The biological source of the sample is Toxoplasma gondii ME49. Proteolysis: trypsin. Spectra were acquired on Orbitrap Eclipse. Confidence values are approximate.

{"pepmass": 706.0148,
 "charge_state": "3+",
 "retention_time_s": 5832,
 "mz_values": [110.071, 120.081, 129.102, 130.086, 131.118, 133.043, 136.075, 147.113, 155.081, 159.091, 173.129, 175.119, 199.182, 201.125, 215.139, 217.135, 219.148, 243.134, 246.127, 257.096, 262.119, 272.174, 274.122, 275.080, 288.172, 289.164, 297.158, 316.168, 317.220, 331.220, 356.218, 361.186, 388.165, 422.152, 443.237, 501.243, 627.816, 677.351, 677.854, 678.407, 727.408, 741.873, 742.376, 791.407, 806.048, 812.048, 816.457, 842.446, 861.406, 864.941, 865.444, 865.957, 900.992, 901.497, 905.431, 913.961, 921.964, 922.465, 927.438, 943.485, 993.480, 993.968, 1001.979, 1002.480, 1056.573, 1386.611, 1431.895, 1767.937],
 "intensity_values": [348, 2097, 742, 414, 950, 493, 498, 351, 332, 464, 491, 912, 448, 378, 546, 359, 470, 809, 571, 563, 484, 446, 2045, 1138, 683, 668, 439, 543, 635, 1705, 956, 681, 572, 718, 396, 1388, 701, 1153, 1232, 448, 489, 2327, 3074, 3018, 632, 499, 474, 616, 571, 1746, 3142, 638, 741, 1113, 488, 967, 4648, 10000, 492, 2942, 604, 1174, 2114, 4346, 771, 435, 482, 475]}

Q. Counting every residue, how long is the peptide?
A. The peptide is 17 residues long.

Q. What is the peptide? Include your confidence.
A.
#1 IC(+57.02)NFVEVFNAYAELDRR: confident

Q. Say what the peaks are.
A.
922.465,y15²⁺+i
921.964,y15²⁺
1002.480,y16²⁺+i
865.444,y14²⁺+i
742.376,y12²⁺+i
791.407,y13²⁺
741.873,y12²⁺
1001.979,y16²⁺
120.081,immonium F
274.122,b2
864.941,y14²⁺
331.220,y2
677.854,y11²⁺+i
677.351,y11²⁺
275.080,int(C(+57.02)N)
175.119,y1
243.134,int(EL)
422.152,int(C(+57.02)NF)
627.816,y10²⁺
361.186,int(NFV)
388.165,b3
246.127,a2
215.139,int(EL-CO)
136.075,immonium Y
133.043,immonium C(cam)
262.119,int(NF)